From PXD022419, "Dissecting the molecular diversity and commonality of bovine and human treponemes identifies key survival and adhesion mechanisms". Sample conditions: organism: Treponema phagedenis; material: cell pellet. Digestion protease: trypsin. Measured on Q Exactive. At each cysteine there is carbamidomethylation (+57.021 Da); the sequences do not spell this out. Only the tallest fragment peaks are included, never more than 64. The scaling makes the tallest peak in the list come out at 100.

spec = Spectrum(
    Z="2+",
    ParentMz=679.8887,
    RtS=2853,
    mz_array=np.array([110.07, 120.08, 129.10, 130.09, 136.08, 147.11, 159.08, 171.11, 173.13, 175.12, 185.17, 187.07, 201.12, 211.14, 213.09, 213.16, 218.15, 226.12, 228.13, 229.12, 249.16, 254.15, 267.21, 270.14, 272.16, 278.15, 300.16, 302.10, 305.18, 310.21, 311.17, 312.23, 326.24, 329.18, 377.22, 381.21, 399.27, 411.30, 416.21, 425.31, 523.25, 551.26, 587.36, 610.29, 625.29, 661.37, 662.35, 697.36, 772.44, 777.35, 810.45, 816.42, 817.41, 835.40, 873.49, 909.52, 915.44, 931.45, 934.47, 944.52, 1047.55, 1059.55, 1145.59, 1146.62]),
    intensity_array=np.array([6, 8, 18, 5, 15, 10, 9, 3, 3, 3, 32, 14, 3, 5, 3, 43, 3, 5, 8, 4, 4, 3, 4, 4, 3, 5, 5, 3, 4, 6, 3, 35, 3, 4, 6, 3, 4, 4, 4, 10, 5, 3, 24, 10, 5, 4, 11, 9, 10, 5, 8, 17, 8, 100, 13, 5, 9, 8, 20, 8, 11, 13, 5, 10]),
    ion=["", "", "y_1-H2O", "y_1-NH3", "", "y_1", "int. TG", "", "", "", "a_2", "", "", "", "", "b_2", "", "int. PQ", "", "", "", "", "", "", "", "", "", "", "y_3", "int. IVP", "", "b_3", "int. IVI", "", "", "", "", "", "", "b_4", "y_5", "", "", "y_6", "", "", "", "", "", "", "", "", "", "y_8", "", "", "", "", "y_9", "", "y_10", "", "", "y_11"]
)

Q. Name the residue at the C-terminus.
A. Lysine [K].

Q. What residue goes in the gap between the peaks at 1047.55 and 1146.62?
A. Measured gap 99.07 versus residue mass 99.07: a match to valine (V).

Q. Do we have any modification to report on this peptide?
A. Nope.

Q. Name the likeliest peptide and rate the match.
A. VIVIVPQSSMTGK
Assignment confidence: 0.99
Looks chimeric with: DALDATGQPIVMK (2+, m/z 679.85): 187.07 is b_2, 278.15 is y_2, 300.16 is b_3, 377.22 is y_3, 587.36 is y_5, 772.44 is y_7, 873.49 is y_8, 944.52 is y_9, 1059.55 is y_10